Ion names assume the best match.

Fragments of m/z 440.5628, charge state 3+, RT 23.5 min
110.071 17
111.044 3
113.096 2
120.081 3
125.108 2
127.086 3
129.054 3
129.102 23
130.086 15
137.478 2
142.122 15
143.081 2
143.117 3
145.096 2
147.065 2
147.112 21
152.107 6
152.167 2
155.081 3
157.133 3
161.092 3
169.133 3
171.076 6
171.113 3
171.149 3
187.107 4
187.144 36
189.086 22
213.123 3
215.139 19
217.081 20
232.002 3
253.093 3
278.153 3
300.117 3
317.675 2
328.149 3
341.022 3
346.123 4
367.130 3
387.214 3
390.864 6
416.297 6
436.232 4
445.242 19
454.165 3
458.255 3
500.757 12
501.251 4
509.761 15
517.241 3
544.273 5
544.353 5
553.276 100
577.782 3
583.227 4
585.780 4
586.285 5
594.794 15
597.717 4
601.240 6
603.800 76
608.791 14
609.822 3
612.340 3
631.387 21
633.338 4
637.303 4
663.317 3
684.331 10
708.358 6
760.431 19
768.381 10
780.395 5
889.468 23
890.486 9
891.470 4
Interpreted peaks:
mz,ion
147.11,y1
416.30,y3
544.35,y4
631.39,y5
760.43,y6
889.47,y7
445.24,y7++
509.76,y8++
553.28,y9++
603.80,y10++
215.14,b2
129.10,y1-H2O
130.09,y1-NH3
436.23,y7-H2O++
500.76,y8-H2O++
501.25,y8-NH3++
544.27,y9-H2O++
594.79,y10-H2O++
187.14,a2
161.09,internal TS-CO
171.08,internal TS-H2O
189.09,internal TS
217.08,internal SE
346.12,internal SEE
Shortlist: {"LTSEEESQRLK": "almost certain"}
PTMs: none
Calculated mass: 1318.6729 Da
Precursor error: -4.8 ppm
Neutral mass: 1318.667 Da
Order not fixed by the main ion series: R9-L10

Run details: The specimen is from Homo sapiens. Digestion was done with trypsin. The fragments were produced by HCD.